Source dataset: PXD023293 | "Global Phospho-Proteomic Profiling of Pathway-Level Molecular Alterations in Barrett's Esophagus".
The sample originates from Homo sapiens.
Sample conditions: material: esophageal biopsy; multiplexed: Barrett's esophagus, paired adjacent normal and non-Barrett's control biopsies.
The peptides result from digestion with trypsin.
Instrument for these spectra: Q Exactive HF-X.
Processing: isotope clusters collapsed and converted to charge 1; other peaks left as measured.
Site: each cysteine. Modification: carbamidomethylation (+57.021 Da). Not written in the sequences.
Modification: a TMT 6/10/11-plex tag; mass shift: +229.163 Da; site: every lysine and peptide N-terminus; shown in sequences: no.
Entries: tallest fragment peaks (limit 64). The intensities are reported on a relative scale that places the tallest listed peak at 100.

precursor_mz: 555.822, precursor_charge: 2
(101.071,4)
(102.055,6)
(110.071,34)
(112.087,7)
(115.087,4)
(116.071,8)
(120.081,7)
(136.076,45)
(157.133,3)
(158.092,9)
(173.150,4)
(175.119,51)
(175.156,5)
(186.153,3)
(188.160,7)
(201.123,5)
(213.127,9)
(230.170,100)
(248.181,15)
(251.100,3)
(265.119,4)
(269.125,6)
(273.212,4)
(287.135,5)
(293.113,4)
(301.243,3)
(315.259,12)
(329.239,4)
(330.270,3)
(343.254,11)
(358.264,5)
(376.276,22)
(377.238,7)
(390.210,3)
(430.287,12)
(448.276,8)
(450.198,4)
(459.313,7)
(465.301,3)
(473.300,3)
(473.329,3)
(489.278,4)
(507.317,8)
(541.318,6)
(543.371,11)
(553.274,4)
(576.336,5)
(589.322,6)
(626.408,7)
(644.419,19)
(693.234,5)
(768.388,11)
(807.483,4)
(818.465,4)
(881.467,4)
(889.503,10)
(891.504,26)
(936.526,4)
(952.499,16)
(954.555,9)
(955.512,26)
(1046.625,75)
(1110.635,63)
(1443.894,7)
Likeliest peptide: LSLTYER, very strong, 98%
PTMs: only the fixed ones | Elemental formula: C47[13C]4H84N11[15N]O15 | Share of listed intensity explained: 48% | Bonds covered: 6 of 6 | From protein: V-type proton ATPase subunit S1 (ATP6AP1, Q15904) | Location: 309-315 | Observed mass: 1109.629 Da
Assigned peaks: {"whole tag": 230.170, "precursor": 1110.635, "y1": 175.119, "imm(Y)": 136.076, "b4": 644.419, "b2": 430.287, "a1": 315.259, "y6": 768.388, "b1": 343.254, "b3": 543.371, "y1-NH3": 158.092, "imm(R-NH3)": 112.087, "b4-H2O": 626.408, "imm(E)": 102.055, "y2-NH3": 287.135, "b5": 807.483, "b6": 936.526, "y3-NH3": 450.198}